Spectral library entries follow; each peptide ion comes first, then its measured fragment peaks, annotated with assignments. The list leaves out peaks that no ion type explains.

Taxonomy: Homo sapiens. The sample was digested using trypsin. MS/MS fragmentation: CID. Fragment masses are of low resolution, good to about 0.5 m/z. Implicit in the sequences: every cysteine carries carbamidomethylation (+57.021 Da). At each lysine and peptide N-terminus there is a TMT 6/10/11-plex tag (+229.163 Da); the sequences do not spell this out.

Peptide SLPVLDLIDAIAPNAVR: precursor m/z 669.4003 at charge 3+
540.74[24] [b8++]
556.25[100] [y5+]
598.73[17] [b9++]
626.23[7] [b4+]
627.29[64] [y6+]
628.44[31] [y6+ 13C]
634.13[74] [y12++ or b10++]
690.78[62] [y13++ or b11++]
726.26[98] [b12++]
739.35[4] [b5+]
740.26[25] [y7+]
811.31[4] [y8+]
812.25[3] [y8+ 13C]
854.29[7] [b6+]
926.41[10] [y9+]
967.44[5] [b7+]
968.48[3] [b7+ 13C]
Assignment confidence: 99%

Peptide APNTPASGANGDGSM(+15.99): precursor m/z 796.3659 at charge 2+
273.22[5] [a1+]
292.18[4] [y3-H2O+]
301.23[37] [b1+]
310.16[8] [y3+]
425.11[4] [y4+]
464.13[7] [y5-H2O+]
482.16[21] [y5+]
512.40[30] [b3+]
578.20[8] [y6-H2O+]
596.17[35] [y6+]
597.12[4] [y6+ 13C]
613.29[100] [b4+]
614.16[13] [b4+ 13C]
667.29[9] [y7+]
707.30[7] [y8-NH3+]
724.17[25] [y8+]
725.27[4] [y8+ 13C]
763.29[4] [b6-H2O+]
764.31[5] [b6-NH3+]
781.46[88] [b6+]
787.34[50] [p-H2O++]
811.26[44] [y9+]
812.34[5] [y9+ 13C]
868.49[42] [b7+]
925.60[12] [b8+]
961.30[11] [y11-H2O+]
962.44[16] [y11-NH3+]
979.26[66] [y11+]
980.43[10] [y11+ 13C]
996.62[61] [b9+]
1080.57[20] [y12+]
1092.52[3] [b10-H2O+]
1110.70[39] [b10+]
1167.70[9] [b11+]
1265.63[4] [b12-NH3+]
1273.45[10] [y14-H2O+]
1274.50[11] [y14-NH3+]
1282.58[17] [b12+]
1283.64[5] [b12+ 13C]
1291.43[35] [y14+]
1292.54[13] [y14+ 13C]
1339.60[7] [b13+]
1409.66[5] [b14-NH3+]
1426.66[11] [b14+]
1427.69[4] [b14+ 13C]
Assignment confidence: 99%